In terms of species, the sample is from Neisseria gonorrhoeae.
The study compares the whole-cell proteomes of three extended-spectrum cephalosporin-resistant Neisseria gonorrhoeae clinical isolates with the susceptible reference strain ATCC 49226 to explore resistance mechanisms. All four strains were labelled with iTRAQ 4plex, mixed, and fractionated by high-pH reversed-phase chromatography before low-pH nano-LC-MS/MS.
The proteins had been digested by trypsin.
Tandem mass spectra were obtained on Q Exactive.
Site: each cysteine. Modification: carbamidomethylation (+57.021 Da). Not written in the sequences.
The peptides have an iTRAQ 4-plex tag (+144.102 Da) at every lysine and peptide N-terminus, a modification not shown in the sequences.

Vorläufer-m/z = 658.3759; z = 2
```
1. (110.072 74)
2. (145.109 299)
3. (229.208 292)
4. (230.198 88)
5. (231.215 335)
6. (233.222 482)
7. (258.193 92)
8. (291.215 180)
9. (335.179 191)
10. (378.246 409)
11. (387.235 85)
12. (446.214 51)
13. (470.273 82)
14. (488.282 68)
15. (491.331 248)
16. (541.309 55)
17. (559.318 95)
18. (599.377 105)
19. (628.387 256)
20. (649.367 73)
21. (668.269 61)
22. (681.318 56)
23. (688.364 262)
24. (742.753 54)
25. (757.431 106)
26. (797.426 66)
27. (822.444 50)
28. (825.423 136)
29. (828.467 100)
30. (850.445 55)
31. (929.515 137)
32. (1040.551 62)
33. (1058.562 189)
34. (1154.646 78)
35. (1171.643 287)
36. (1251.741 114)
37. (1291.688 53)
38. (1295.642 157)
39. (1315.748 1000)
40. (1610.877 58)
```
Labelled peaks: 291.215 -> y1+ +K | 378.246 -> y2+ +S | 491.331 -> y3+ +L | 628.387 -> y4+ +H | 757.431 -> y5+ +E | 828.467 -> y6+ +A | 929.515 -> y7+ +T | 1058.562 -> y8+ +E | 258.193 -> b1+ +I | 387.235 -> b2+ +E | 488.282 -> b3+ +T | 559.318 -> b4+ +A | 688.364 -> b5+ +E | 825.423 -> b6+ +H | 1040.551 -> y8-H2O+ | 470.273 -> b3-H2O+ | 541.309 -> b4-H2O+ | 230.198 -> a1+ | 797.426 -> a6+ | 649.367 -> parent-H2O++ | 1315.748 -> parent+ | 110.072 -> imm. H | 145.109 -> cleaved tag
Match: IETAEHLSK
Reliability: very strong, 99%
Intensity explained: 63%
Bond coverage: 8 of 8
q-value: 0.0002
From protein: TraG (traG, D5K9J8)
Organism: Neisseria gonorrhoeae
Neutral mass: 1314.737 Da